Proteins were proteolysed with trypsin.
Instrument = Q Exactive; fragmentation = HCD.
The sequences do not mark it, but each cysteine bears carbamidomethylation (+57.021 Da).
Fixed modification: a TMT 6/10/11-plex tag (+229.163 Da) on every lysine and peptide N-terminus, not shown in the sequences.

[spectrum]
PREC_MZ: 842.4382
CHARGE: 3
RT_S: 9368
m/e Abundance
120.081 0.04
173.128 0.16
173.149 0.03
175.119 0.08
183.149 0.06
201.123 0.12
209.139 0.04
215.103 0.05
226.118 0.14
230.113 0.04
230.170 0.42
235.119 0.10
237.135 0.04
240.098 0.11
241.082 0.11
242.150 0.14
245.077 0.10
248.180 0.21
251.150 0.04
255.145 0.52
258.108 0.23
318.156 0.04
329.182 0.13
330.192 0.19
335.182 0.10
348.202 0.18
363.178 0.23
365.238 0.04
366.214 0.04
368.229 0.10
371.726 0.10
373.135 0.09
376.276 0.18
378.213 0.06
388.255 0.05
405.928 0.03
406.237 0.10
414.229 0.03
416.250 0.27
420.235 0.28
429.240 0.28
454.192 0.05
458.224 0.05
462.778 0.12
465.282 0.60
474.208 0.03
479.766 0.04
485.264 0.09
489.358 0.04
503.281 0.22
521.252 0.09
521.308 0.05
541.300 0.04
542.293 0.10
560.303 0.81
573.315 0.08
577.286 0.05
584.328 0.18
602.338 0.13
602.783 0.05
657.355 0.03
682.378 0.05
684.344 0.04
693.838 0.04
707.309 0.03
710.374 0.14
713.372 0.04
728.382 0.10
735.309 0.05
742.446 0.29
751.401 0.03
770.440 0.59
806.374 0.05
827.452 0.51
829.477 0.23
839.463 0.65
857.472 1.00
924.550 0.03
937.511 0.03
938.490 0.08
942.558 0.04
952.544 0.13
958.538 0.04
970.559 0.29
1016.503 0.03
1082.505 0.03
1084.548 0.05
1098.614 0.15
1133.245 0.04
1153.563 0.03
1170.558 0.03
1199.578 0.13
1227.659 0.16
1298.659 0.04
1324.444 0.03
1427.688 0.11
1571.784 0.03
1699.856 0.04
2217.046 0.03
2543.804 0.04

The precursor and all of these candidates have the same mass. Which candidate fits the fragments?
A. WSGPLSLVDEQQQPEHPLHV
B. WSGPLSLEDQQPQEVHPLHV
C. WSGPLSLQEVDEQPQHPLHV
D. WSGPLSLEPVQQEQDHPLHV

Option C.

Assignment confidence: firm, 99%
Matched peaks:
- internal-LS-CO, 173.128
- internal-LS, 201.123
- internal-VD, 215.103
- internal-QP, 226.118
- internal-QE-CO, 230.113
- cleaved tag, 230.170
- internal-HP, 235.119
- y2-H2O, 237.135
- internal-QE-H2O, 240.098
- internal-LQ, 242.150
- internal-DE, 245.077
- internal-LH, 251.150
- y2, 255.145
- internal-QE, 258.108
- internal-SLQ, 329.182
- internal-HPL, 348.202
- internal-PQH, 363.178
- y3, 368.229
- internal-DEQ, 373.135
- a1, 388.255
- y7 2+, 414.229
- b1, 416.250
- internal-SLQE, 458.224
- y4, 465.282
- internal-HPLH, 485.264
- b2, 503.281
- b3-H2O, 542.293
- b3, 560.303
- internal-PQHPL, 573.315
- y5, 602.338
- b4, 657.355
- internal-PQHPLH, 710.374
- y6-NH3, 713.372
- a5, 742.446
- b5, 770.440
- y7, 827.452
- a6, 829.477
- b6-H2O, 839.463
- b6, 857.472
- y8-NH3, 938.490
- a7, 942.558
- b7-H2O, 952.544
- b7, 970.559
- y9, 1084.548
- b8, 1098.614
- y10, 1199.578
- b9, 1227.659
- y11, 1298.659
- y12, 1427.688